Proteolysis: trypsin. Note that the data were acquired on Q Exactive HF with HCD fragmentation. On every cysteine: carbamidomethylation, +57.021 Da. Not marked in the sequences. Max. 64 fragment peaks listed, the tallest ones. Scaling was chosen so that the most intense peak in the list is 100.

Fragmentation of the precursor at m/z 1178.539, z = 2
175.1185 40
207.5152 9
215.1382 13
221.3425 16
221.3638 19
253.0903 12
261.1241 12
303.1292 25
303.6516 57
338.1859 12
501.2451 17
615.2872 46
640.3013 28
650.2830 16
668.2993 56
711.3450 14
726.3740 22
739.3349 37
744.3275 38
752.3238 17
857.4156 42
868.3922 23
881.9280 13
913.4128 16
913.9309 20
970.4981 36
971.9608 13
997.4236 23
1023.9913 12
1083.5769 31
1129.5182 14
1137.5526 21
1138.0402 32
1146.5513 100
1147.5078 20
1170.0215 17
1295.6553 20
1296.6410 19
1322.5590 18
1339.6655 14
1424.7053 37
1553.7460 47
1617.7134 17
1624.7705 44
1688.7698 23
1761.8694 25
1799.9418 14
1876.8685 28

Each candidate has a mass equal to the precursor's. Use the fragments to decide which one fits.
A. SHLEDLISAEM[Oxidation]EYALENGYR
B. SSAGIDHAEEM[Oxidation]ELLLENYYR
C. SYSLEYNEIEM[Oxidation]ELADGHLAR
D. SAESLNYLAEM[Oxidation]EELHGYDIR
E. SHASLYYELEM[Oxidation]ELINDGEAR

Choice B (SSAGIDHAEEM[Oxidation]ELLLENYYR).

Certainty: 99%
Annotation: y(1) 175.1185; int. DH 253.0903; b(4) 303.1292; y(2) 338.1859; y(3) 501.2451; y(4) 615.2872; a(7) 640.3013; b(7)-H2O 650.2830; b(7) 668.2993; a(8) 711.3450; b(8) 739.3349; y(5) 744.3275; y(6) 857.4156; b(9) 868.3922; y(14) 2+ 913.4128; y(7) 970.4981; b(10) 997.4236; y(8) 1083.5769; precursor-NH3 2+ 1170.0215; y(10)-CH4SO 1295.6553; y(11)-CH4SO 1424.7053; y(12)-CH4SO 1553.7460; y(13) 1688.7698; y(15)-CH4SO 1876.8685